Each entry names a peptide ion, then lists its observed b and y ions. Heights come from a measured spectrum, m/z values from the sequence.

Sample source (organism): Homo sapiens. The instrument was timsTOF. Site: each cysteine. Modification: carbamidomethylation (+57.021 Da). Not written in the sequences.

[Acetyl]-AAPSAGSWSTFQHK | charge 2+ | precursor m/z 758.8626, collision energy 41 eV
282.145	59 = b3
559.299	52 = y4
660.346	81 = y5
747.378	100 = y6
933.458	74 = y7
1020.490	12 = y8
1077.511	74 = y9
1235.580	23 = y11

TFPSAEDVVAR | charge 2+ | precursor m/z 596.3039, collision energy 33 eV
249.123	76 = b2
345.224	26 = y3
444.293	24 = y4
559.320	14 = y5
688.362	48 = y6
748.315	44 = b7
759.400	76 = y7
846.432	60 = y8
943.484	100 = y9

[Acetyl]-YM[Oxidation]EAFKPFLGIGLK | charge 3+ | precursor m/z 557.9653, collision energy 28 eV
317.218	58 = y3
430.302	72 = y4
487.324	37 = y5
553.196	57 = b4
600.408	100 = y6
747.476	41 = y7
844.529	49 = y8

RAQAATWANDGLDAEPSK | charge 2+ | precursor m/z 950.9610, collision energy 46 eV
331.198	72 = y3
460.240	28 = y4
498.278	100 = b5
531.277	84 = y5
646.304	89 = y6
785.405	77 = b7
816.410	98 = y8
856.442	78 = b8

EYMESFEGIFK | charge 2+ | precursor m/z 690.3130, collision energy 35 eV
293.113	44 = b2
294.181	100 = y2
464.287	70 = y4
593.329	30 = y5
740.398	53 = y6
827.430	52 = y7
956.472	33 = y8
1087.513	61 = y9

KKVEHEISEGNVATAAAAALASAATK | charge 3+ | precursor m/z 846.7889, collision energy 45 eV
477.267	30 = y5
485.308	29 = b4
540.788	12 = b9(2+)
548.304	56 = y6
626.320	34 = b11(2+)
661.388	36 = y7
675.854	100 = b12(2+)
711.373	28 = b13(2+)
732.425	43 = y8
751.410	43 = b6
761.897	40 = b14(2+)
803.462	65 = y9
832.934	45 = b16(2+)
864.494	26 = b7
874.499	57 = y10
903.971	28 = b18(2+)
939.489	32 = b19(2+)
945.536	25 = y11
951.526	25 = b8
1016.573	19 = y12
1080.568	22 = b9
1117.621	10 = y13
1137.590	21 = b10
1251.633	23 = b11
1350.701	24 = b12